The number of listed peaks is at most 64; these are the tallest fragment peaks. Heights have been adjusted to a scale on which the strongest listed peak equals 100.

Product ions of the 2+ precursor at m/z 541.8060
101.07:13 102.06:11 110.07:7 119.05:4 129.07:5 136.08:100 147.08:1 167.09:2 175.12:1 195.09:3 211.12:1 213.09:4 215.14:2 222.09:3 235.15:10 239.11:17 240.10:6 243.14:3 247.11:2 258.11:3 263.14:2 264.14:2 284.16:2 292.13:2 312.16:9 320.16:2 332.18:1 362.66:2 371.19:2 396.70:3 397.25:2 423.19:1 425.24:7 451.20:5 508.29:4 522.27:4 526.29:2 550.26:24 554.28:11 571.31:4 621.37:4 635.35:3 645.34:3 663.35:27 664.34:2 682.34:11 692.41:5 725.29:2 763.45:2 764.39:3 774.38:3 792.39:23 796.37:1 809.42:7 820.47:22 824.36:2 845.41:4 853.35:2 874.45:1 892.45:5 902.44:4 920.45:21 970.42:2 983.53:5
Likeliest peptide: VYGAALSVFR (high, 99%)
Mods: none
Theoretical neutral mass: 1081.5920 Da
Explained intensity: 35%
Cleavages seen: 7 of 9
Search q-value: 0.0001
From protein: DUF155 domain-containing protein (SAMN02745219_02335, A0A1M6IIE6)
Protein positions: 296-305
Order not shown by the fragments: S7-F9
Peak labels:
101.07 13 n/a
102.06 11 n/a
110.07 7 n/a
119.05 4 n/a
129.07 5 n/a
136.08 100 immonium Y
147.08 1 n/a
167.09 2 n/a
175.12 1 y1
195.09 3 n/a
211.12 1 n/a
213.09 4 n/a
215.14 2 n/a
222.09 3 n/a
235.15 10 a2
239.11 17 n/a
240.10 6 n/a
243.14 3 n/a
247.11 2 n/a
258.11 3 n/a
263.14 2 b2
264.14 2 n/a
284.16 2 n/a
292.13 2 YGA internal
312.16 9 n/a
320.16 2 b3
332.18 1 n/a
362.66 2 n/a
371.19 2 n/a
396.70 3 n/a
397.25 2 n/a
423.19 1 n/a
425.24 7 n/a
451.20 5 n/a
508.29 4 y4
522.27 4 n/a
526.29 2 n/a
550.26 24 n/a
554.28 11 n/a
571.31 4 n/a
621.37 4 y5
635.35 3 n/a
645.34 3 n/a
663.35 27 n/a
664.34 2 n/a
682.34 11 n/a
692.41 5 y6
725.29 2 n/a
763.45 2 y7
764.39 3 n/a
774.38 3 n/a
792.39 23 n/a
796.37 1 n/a
809.42 7 n/a
820.47 22 y8
824.36 2 n/a
845.41 4 n/a
853.35 2 n/a
874.45 1 n/a
892.45 5 n/a
902.44 4 n/a
920.45 21 n/a
970.42 2 n/a
983.53 5 y9

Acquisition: Biological source: Desulfofundulus sp. TPOSR. The sample: strain: TPOSR (DSM 110707); genome: GCF_011393055.1; material: cells; treatment: lactate (20 mM) as electron donor; time: mid-exponential phase. The sample was digested using trypsin. Recorded with HCD fragmentation (instrument: Orbitrap Exploris 480).